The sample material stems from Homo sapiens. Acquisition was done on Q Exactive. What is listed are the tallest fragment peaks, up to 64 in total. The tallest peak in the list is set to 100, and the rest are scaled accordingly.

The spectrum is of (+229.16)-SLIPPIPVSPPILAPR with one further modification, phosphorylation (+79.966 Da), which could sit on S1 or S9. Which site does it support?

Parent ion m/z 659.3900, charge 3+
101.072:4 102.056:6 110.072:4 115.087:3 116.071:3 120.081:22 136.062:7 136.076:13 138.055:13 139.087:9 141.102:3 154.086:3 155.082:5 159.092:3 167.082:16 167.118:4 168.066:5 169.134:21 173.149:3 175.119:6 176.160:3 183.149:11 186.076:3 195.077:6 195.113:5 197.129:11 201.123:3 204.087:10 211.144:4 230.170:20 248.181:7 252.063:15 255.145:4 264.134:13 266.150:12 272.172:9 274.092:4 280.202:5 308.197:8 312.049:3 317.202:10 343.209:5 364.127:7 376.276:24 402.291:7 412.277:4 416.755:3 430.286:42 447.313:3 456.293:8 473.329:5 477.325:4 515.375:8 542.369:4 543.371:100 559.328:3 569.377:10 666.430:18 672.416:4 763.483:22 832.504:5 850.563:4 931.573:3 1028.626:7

The peptide is (+229.16)-SLIPPIPVS(+79.97)PPILAPR, with the modification on S9. On the basis of b1 at 317.202, b2 at 430.286 and b3 at 543.371, the site that fits is S9, not S1.

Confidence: 0.99
Assigned peaks: int PP-28 = 167.118, int PV-28 = 169.134, y1 = 175.119, int IP-28 = 183.149, int PP = 195.113, int PV = 197.129, int IP = 211.144, intact tag = 230.170, y2-17 = 255.145, y2 = 272.172, int IPP = 308.197, b1 = 317.202, y3 = 343.209, int PVS(+79.97) = 364.127, a2 = 402.291, b2-18 = 412.277, y8-98^2 = 416.755, b2 = 430.286, y4 = 456.293, a3 = 515.375, b3 = 543.371, y5 = 569.377, y6 = 666.430, y7 = 763.483, y8-98 = 832.504, b6 = 850.563, y9-98 = 931.573, y10-98 = 1028.626